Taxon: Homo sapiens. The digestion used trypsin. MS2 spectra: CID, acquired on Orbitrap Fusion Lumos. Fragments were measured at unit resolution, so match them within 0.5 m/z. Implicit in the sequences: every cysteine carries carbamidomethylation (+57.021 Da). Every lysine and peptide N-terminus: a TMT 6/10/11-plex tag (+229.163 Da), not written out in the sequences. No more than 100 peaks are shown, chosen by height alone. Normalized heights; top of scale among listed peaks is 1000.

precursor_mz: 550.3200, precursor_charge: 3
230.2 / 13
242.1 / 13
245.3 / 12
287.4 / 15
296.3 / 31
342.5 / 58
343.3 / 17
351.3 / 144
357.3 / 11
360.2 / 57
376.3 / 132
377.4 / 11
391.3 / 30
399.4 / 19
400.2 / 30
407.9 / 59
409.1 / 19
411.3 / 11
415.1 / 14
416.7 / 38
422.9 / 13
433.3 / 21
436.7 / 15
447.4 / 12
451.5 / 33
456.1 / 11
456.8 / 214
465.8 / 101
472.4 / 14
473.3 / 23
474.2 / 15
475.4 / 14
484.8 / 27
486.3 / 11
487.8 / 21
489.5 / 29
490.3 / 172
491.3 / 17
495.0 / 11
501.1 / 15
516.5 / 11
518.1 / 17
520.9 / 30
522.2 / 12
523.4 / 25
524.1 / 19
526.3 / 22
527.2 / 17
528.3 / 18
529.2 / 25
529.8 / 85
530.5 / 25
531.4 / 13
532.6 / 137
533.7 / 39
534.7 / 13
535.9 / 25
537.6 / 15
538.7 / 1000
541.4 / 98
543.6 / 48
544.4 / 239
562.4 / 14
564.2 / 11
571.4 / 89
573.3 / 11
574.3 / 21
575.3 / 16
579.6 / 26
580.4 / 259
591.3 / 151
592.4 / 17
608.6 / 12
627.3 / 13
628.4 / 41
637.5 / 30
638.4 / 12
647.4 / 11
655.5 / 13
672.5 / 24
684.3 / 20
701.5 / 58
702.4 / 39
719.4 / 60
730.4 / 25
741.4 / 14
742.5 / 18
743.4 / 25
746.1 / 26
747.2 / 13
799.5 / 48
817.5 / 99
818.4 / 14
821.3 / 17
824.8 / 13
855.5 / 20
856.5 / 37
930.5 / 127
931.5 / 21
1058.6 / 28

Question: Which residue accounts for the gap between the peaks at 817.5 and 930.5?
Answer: The residue mass of leucine or isoleucine (L/I) is 113.1, which matches the gap of 113.0.

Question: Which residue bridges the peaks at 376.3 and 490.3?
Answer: The match is asparagine (N): gap 114.0, residue mass 114.0.

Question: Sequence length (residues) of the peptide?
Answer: 10 residues in total.

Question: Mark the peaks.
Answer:
y1 +K	376.3
y2 +N	490.3
y3 +T	591.3
y3²⁺	296.3
y4 +Q	719.4
y4²⁺	360.2
b4	730.4
b5 +S	817.5
b6 +L	930.5
b6²⁺	465.8
b7 +Q	1058.6
b7²⁺	529.8
b8²⁺ +T	580.4
b9²⁺ +N	637.5
y2-NH3	473.3
y3-NH3	574.3
y4-H2O	701.5
b5-H2O	799.5
b5-H2O²⁺	400.2
b6-H2O²⁺	456.8
b8-H2O²⁺	571.4
prec-H2O³⁺	544.4
y1 iso1	377.4
y2 iso1	491.3
y3 iso1	592.4
b5 iso1	818.4
b6 iso1	931.5

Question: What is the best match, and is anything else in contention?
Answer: IWNSSLQTNK
Certainty: almost certain

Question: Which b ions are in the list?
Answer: b4, b5, b6, b7, b8 and b9.

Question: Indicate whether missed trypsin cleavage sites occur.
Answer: No.

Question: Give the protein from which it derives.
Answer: Carnitine O-acetyltransferase (CRAT, P43155), residues 236 to 245.